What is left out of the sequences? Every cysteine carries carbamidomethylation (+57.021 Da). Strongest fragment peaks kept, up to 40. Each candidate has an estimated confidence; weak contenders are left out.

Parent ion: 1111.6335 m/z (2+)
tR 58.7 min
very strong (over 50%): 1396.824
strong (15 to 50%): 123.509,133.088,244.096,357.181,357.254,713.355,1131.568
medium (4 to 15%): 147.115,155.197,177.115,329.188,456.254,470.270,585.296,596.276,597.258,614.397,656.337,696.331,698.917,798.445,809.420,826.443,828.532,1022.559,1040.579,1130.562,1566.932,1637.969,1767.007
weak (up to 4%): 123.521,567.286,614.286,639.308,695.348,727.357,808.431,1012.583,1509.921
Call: NELVEAGIPQETITISGIPIK
P(correct): 0.99
Modified residues: none | Formula: C99H168N24O33 | Intensity explained: 76% | Cleavages seen: 11 of 20 | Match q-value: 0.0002 | From protein: Diacylglycerol glucosyltransferase (CKN69_12855, A0A5F0MDF2) | Protein positions: 165-185 | Taxon: Carnobacterium divergens | Precursor neutral mass: 2221.252 Da | Order taken from the database: N1-E2, P9-I13, T14-I15, S16-I18, P19-I20
Peaks accounted for:
147.115	y1
244.096	b2
329.188	a3
357.181	b3
357.254	y3
456.254	b4
567.286	b5-H2O
585.296	b5
614.397	y6
639.308	b6-NH3
656.337	b6
695.348	b7-H2O
696.331	b7-NH3
698.917	y13(2+)
713.355	b7
798.445	a8
808.431	b8-H2O
809.420	b8-NH3
826.443	b8
828.532	y8
1396.824	y13
1509.921	y14
1566.932	y15
1637.969	y16
1767.007	y17

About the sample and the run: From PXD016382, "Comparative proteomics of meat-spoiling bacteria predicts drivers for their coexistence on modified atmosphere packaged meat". The digestion used trypsin. Instrument and fragmentation method: Q Exactive HF-X, HCD.